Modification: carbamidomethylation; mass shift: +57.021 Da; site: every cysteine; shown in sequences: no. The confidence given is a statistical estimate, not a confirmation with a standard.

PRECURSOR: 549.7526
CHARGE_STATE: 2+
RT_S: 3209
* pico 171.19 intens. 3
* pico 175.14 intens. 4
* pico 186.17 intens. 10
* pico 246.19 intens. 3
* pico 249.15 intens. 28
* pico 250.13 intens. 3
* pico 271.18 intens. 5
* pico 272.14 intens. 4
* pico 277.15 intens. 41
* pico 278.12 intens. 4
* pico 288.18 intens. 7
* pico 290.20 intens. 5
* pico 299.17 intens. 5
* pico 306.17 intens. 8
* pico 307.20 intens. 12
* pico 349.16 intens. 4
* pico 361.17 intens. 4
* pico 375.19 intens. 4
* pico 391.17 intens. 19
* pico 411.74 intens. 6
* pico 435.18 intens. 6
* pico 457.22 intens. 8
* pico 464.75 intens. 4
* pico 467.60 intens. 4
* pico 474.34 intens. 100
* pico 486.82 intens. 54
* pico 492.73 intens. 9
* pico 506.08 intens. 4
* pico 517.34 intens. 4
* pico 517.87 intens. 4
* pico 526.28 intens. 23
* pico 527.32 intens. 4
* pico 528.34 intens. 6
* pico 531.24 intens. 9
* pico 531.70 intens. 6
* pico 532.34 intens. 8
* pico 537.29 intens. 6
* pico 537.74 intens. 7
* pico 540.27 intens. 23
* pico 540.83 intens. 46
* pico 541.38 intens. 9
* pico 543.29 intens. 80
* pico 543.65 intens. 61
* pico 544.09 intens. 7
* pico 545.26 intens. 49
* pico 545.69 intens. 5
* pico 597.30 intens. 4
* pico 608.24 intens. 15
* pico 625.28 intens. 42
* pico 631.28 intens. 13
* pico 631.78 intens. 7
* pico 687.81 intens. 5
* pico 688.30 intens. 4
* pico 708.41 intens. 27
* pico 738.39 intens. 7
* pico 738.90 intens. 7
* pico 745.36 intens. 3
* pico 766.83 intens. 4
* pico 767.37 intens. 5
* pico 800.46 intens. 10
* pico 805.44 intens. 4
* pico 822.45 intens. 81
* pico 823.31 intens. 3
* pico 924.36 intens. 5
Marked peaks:
175.14 y1
246.19 y2
249.15 a2
277.15 b2
391.17 b3
411.74 y7 2+
457.22 y4-NH3
474.34 y4
526.28 a4
528.34 y5-NH3
537.29 b4-NH3
540.83 precursor-H2O 2+
545.26 y5
597.30 a5
608.24 b5-NH3
625.28 b5
708.41 y6
805.44 y7-NH3
822.45 y7
823.31 y7 M+1
924.36 b8
Likeliest peptide: FENYAPMAR
Certainty: almost certain, 99%
Competing matches: none in contention
Mods: none; Calculated monoisotopic mass: 1097.4964 Da; Explained intensity: 54%; Bond coverage: 6 of 8; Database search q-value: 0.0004

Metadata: Species sampled: Prymnesium parvum. Experimental condition: strain: 12B1; material: lyophilized cell pellet; extract: tryptic peptides (urea/SDS lysate). The protease here was trypsin. Spectra were acquired by CID fragmentation; the instrument was Orbitrap Fusion. Fragment tolerance: 0.5 m/z.